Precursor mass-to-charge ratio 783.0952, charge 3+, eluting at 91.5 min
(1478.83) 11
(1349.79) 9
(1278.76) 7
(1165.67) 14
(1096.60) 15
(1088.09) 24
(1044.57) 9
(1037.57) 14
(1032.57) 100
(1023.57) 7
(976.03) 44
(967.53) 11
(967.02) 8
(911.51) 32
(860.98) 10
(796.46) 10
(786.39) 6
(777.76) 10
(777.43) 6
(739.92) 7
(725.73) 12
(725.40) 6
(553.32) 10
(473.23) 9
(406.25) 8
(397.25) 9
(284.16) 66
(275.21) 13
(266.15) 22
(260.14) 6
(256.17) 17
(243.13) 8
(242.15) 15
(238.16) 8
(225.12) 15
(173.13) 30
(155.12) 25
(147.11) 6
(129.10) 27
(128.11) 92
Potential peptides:
#1 (ac)-LQLETEIEALKEELLFMKK 99%
Chemical formula: C107H179N23O33S; From protein: Keratin, type I cytoskeletal 18 (KRT18, P05783); Neutral mass: 2346.264 Da
Identified fragments:
  128.11 a1
  129.10 y1-H2O
  147.11 y1
  225.12 int(LE-H2O)
  242.15 int(QL)
  243.13 int(LE)
  256.17 a2
  260.14 int(MK)
  266.15 b2-H2O
  275.21 y2
  284.16 b2
  397.25 b3
  406.25 y3
  473.23 int(LETE)
  553.32 y4
  739.92 y12 2+
  777.43 precursor-NH3 3+
  777.76 precursor-NH3 3+ isotope
  796.46 y13 2+
  860.98 y14 2+
  911.51 y15 2+
  967.02 y16-H2O 2+
  967.53 y16-NH3 2+
  976.03 y16 2+
  1023.57 y17-H2O 2+
  1032.57 y17 2+
  1037.57 y8
  1088.09 y18-NH3 2+
  1096.60 y18 2+
  1165.67 y9
  1278.76 y10
  1349.79 y11
  1478.83 y12

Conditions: The biological material was derived from Homo sapiens. Digestion of the proteins employed trypsin. The fragmentation method was HCD.